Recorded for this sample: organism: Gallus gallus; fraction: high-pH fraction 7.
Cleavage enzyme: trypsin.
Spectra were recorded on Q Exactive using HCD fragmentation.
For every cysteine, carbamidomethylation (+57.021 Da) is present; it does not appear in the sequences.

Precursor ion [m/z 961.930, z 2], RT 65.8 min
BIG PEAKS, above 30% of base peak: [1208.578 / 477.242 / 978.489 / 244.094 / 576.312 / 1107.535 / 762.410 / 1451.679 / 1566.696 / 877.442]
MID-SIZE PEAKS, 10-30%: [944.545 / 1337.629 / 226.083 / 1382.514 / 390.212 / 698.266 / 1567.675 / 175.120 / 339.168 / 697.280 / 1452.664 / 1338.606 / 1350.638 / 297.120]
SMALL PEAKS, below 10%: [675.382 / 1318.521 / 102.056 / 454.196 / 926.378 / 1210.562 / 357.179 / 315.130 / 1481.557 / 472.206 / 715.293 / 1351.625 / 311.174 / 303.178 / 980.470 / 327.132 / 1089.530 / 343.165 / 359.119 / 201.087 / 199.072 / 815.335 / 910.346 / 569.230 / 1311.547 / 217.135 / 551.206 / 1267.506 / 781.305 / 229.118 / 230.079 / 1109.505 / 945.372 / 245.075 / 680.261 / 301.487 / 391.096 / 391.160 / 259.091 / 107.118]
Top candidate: ENLDNETETDSVVSSQR - very high, 99%
Modifications: none
Elemental formula: C75H123N23O36
Calculated mass: 1921.8501 Da
Matched intensity: 73%
Cleavages seen: 15 of 16
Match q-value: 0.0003
Protein's organism: Gallus gallus
Observed mass: 1921.845 Da
Residues whose order the peaks leave open: E1-N2
Fragment assignments: 102.056 [a1], 175.120 [y1], 226.083 [b2-H2O], 229.118 [LD internal], 230.079 [DN internal], 244.094 [b2], 303.178 [y2], 339.168 [b3-H2O], 343.165 [NLD internal], 357.179 [b3], 359.119 [DNE internal], 390.212 [y3], 454.196 [b4-H2O], 472.206 [b4], 477.242 [y4], 576.312 [y5], 675.382 [y6], 697.280 [b6-H2O], 698.266 [b6-NH3], 715.293 [b6], 762.410 [y7], 877.442 [y8], 978.489 [y9], 1089.530 [y10-H2O], 1107.535 [y10], 1208.578 [y11], 1337.629 [y12], 1451.679 [y13], 1566.696 [y14]